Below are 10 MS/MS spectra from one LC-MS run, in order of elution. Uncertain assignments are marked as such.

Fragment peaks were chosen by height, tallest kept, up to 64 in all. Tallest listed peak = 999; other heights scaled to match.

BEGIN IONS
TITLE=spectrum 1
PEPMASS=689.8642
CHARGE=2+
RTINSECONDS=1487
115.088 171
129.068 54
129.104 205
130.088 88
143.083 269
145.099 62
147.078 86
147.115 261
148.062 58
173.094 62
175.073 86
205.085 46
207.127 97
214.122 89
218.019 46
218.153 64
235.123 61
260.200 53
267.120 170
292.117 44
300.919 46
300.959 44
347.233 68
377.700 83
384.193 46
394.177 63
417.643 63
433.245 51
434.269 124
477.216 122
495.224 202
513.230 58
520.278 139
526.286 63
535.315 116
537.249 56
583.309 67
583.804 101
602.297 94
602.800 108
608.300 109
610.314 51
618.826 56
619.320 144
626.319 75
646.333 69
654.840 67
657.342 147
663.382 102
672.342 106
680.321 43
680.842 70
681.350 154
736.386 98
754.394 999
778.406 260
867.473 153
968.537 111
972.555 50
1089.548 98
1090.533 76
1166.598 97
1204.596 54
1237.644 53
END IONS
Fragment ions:
- a2, 115.088
- internal GA, 129.068
- y1-H2O, 129.104
- y1-NH3, 130.088
- b2, 143.083
- internal SS-CO, 147.078
- y1, 147.115
- internal SS, 175.073
- internal PH-CO, 207.127
- b3, 214.122
- y2, 218.153
- internal PH, 235.123
- y8 2+, 377.700
- b5-NH3, 394.177
- y5, 433.245
- b6-NH3, 495.224
- y6, 520.278
- y11 2+, 526.286
- internal PHSSGA, 537.249
- y12 2+, 583.309
- y13-NH3 2+, 610.314
- y13 2+, 618.826
- y7, 657.342
- precursor-NH3 2+, 681.350
- y8-H2O, 736.386
- y8, 754.394
- y9, 867.473
- y10, 968.537
- b12, 1090.533
Suggested sequence: AAANT(-18.01)TLPHSSGAAK (good, 90%)

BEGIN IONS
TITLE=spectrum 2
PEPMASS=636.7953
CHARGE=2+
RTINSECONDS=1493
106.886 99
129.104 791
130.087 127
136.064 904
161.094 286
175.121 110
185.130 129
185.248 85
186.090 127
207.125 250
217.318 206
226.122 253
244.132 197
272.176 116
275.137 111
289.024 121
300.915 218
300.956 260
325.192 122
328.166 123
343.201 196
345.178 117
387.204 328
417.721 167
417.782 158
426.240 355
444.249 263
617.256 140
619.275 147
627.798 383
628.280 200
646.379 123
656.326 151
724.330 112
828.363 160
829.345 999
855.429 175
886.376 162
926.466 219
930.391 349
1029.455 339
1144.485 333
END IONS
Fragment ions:
- b2-H2O, 226.122
- b2, 244.132
- y2, 272.176
- b3-H2O, 325.192
- b3, 343.201
- y3, 387.204
- b4-H2O, 426.240
- b4, 444.249
- y5, 617.256
- precursor-H2O 2+, 627.798
- precursor-NH3 2+, 628.280
- b6, 656.326
- y7, 829.345
- b8, 886.376
- y8, 930.391
- y9, 1029.455
- y10, 1144.485
Suggested sequence: KDVTPDN(+0.98)DDRP (good, 95%)

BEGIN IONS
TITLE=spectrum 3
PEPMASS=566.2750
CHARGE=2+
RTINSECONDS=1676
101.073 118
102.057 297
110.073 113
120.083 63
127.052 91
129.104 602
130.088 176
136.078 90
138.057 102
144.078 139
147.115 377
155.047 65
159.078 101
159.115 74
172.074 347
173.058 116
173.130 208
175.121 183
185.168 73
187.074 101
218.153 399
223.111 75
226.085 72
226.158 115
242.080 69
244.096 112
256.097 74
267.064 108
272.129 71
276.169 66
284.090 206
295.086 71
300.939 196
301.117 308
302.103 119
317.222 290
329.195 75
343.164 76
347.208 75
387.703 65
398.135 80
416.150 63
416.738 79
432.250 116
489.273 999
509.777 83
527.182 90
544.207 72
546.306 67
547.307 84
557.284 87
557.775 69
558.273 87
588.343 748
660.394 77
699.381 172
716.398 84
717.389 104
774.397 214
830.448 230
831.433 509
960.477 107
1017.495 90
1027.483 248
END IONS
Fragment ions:
- Q immonium, 101.073
- E immonium, 102.057
- y1-H2O, 129.104
- y1-NH3, 130.088
- a2, 144.078
- y1, 147.115
- b2-NH3, 155.047
- internal GE-CO, 159.078
- b2, 172.074
- internal GD, 173.058
- internal GE, 187.074
- y2, 218.153
- internal N(+0.98)Q, 244.096
- internal VGD, 272.129
- b3-NH3, 284.090
- b3, 301.117
- internal GEN(+0.98), 302.103
- y3, 317.222
- internal N(+0.98)QV, 343.164
- b4-H2O, 398.135
- b4, 416.150
- y4, 432.250
- y5, 489.273
- b5-NH3, 527.182
- b5, 544.207
- y6, 588.343
- y7-NH3, 699.381
- y7, 716.398
- y8, 831.433
- y9, 960.477
- y10, 1017.495
Suggested sequence: NGEN(+0.98)QVGDVAK (fair, 80%); alternatively NGENQ(+0.98)VGDVAK (speculative, 10%); alternatively N(+0.98)GENQVGDVAK (speculative, 5%)
The site of the modification is ambiguous.

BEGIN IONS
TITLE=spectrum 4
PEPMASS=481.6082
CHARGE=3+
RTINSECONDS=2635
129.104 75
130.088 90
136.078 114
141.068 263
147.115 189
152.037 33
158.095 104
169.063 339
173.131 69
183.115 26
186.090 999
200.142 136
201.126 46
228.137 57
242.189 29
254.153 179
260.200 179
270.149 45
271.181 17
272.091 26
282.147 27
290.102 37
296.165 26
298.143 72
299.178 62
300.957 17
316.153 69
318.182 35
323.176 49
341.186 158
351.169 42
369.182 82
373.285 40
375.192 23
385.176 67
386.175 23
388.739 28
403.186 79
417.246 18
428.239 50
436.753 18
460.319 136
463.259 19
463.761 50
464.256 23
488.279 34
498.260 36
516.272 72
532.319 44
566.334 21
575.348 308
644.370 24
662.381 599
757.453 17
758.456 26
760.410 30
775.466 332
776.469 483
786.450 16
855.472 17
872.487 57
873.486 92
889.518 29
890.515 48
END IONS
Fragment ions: no assignments
Suggested sequence: no confident match

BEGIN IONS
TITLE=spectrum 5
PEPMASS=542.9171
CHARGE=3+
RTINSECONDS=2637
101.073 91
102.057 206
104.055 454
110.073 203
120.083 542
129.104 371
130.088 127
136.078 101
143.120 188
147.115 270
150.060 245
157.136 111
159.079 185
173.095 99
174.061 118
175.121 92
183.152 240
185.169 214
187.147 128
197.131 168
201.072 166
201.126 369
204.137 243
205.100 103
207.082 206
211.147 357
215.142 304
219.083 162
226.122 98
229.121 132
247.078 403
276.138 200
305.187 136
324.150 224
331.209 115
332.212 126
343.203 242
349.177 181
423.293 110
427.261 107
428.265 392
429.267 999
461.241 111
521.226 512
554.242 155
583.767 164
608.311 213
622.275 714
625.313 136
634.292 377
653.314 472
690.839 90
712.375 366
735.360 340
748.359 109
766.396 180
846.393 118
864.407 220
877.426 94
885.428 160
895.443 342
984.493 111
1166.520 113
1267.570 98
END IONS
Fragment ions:
- M immonium, 104.055
- H immonium, 110.073
- F immonium, 120.083
- y1-H2O, 129.104
- y1-NH3, 130.088
- Y immonium, 136.078
- y1, 147.115
- y2, 204.137
- a2, 219.083
- b2, 247.078
- y3, 305.187
- y10 2+, 583.767
- y11 2+, 634.292
- y12 2+, 690.839
- y6, 712.375
- y10, 1166.520
- y11, 1267.570
Suggested sequence: MDITSDS(+27.99)HPFYTGK (tentative, 45%); alternatively MDITS(+27.99)DSHPFYTGK (tentative, 40%)
The site of the modification is ambiguous.

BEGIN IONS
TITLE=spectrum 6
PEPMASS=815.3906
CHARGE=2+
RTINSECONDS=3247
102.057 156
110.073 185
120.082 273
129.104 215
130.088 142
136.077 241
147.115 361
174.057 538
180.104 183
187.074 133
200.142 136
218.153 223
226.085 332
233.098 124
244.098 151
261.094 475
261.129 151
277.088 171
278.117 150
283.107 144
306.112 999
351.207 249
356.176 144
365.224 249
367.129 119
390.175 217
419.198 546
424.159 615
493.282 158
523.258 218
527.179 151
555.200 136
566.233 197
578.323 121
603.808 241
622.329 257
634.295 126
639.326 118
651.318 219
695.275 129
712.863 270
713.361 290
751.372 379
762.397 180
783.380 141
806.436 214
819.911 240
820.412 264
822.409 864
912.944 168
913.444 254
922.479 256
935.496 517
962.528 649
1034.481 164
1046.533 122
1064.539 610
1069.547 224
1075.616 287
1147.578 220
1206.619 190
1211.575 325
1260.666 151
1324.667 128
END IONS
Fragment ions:
- E immonium, 102.057
- F immonium, 120.082
- y1-H2O, 129.104
- y1-NH3, 130.088
- y1, 147.115
- y2-H2O, 200.142
- y2, 218.153
- a2, 278.117
- b2, 306.112
- y3, 365.224
- internal LM(+15.99)E, 390.175
- b3, 419.198
- y4, 493.282
- b4, 566.233
- y5, 622.329
- b5, 695.275
- y6, 751.372
- y7, 822.409
- y8, 935.496
- y9-H2O, 1046.533
- y9, 1064.539
- y10-CH4SO, 1147.578
- y10, 1211.575
- y11-CH4SO, 1260.666
- y11, 1324.667
Suggested sequence: SW(+31.99)LM(+15.99)ELAEEQFAK (good, 90%)

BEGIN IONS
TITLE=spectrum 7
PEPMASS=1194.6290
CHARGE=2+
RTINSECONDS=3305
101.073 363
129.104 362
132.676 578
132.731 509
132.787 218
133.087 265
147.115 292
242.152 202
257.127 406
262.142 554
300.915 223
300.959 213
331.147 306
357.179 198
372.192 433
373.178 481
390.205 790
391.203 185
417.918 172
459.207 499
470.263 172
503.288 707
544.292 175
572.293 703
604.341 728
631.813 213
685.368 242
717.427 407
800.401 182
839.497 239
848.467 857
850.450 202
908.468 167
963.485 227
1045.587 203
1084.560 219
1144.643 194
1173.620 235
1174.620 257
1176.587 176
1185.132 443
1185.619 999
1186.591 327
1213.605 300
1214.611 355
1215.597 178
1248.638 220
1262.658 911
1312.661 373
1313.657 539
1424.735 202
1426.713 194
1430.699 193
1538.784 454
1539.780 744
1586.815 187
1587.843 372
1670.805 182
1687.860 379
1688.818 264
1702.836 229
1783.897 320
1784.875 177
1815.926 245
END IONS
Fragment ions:
- Q immonium, 101.073
- y1-H2O, 129.104
- y1, 147.115
- internal QL, 242.152
- internal QQ, 257.127
- y2, 262.142
- b3, 331.147
- internal LQD, 357.179
- y3-H2O, 372.192
- y3-NH3, 373.178
- y3, 390.205
- b4, 459.207
- internal QLID, 470.263
- y4, 503.288
- b5, 572.293
- y5, 604.341
- b6, 685.368
- y6, 717.427
- b7, 800.401
- y7, 848.467
- y15 2+, 908.468
- y8, 963.485
- y18-NH3 2+, 1084.560
- y10, 1173.620
- y10 13C, 1174.620
- precursor-H2O 2+, 1185.132
- precursor-NH3 2+, 1185.619
- b10, 1214.611
- b12, 1424.735
- b13, 1539.780
- y13, 1587.843
- b14, 1670.805
- y14, 1702.836
- b15, 1783.897
- y15, 1815.926
Suggested sequence: AMQQLIDEQ(+0.98)RPIDMLTLQDK selected as M+1 (good, 90%)

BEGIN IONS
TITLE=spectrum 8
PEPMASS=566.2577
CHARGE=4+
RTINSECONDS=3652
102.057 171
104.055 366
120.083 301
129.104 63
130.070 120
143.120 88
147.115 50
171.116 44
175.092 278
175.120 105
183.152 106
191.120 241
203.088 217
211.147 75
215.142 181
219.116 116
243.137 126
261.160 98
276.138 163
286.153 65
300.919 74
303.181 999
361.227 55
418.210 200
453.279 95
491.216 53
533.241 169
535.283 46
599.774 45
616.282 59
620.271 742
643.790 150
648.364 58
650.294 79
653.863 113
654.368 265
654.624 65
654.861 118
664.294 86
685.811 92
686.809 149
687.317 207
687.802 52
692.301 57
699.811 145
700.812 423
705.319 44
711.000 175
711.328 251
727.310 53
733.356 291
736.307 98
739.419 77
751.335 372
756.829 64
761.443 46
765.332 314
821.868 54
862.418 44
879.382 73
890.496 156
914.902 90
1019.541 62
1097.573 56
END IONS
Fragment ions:
- M immonium, 104.055
- F immonium, 120.083
- internal AV-CO, 143.120
- internal AV, 171.116
- a2, 175.092
- y1, 175.120
- b2, 203.088
- y2-NH3, 286.153
- y2, 303.181
- y3, 418.210
- y4, 533.241
- y5, 620.271
- y12-H2O 2+, 727.310
- y6, 733.356
- y15-NH3 2+, 914.902
Suggested sequence: MAVDFLNPVFNNELSDDQR with a calcium ion in place of two protons (+37.947 Da) (unlocalised) (tentative, 40%)

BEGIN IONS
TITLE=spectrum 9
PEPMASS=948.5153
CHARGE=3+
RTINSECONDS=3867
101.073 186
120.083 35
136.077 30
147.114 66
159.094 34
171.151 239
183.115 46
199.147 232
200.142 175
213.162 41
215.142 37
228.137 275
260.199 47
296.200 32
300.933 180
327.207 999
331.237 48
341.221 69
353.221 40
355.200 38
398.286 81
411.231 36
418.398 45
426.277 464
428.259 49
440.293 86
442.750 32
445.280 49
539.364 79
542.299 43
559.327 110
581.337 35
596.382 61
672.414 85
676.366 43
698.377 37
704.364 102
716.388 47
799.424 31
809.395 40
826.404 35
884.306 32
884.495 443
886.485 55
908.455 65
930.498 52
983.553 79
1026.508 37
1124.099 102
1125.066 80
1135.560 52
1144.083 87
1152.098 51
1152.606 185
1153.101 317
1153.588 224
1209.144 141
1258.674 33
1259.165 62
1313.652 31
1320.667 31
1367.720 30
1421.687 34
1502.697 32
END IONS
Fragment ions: no assignments
Suggested sequence: unassigned

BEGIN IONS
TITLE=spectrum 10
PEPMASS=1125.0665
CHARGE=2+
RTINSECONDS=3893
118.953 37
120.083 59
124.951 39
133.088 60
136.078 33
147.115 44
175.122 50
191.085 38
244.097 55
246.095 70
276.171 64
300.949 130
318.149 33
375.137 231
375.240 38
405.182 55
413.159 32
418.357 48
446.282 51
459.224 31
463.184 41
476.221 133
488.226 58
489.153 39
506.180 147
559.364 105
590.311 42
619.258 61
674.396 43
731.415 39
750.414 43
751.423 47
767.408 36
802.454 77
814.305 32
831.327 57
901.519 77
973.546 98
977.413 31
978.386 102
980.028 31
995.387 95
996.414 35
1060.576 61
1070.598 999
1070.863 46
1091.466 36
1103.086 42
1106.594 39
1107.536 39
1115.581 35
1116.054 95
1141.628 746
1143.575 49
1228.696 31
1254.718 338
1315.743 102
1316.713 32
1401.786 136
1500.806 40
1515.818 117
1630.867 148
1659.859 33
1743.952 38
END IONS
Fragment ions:
- F immonium, 120.083
- y1, 175.122
- internal NE, 244.097
- b2, 246.095
- y2, 276.171
- b3, 375.137
- y3, 375.240
- y4, 446.282
- internal NEMI, 488.226
- b4-NH3, 489.153
- b4, 506.180
- y5, 559.364
- b5, 619.258
- y6, 674.396
- b7-NH3, 831.327
- y9, 973.546
- b8-H2O, 977.413
- b8-NH3, 978.386
- y10, 1070.598
- b9-NH3, 1091.466
- precursor-H2O 2+, 1116.054
- y11, 1141.628
- y12, 1254.718
- y13, 1401.786
- y14, 1515.818
- y15, 1630.867
- y16, 1743.952
Suggested sequence: MNEMIN(+0.98)NFIAPGLEDLAVTR (good, 95%)

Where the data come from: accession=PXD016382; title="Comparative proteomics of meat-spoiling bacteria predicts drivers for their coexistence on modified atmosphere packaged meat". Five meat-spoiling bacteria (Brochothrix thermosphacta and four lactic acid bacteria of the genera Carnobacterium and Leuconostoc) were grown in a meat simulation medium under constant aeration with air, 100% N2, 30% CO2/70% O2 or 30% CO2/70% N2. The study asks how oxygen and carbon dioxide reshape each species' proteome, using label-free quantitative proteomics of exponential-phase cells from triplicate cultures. Sample conditions: material: bacterial cells; medium: meat simulation medium; time: exponential growth phase. The peptides result from digestion with trypsin. Spectra were acquired by HCD fragmentation; the instrument was Q Exactive HF-X.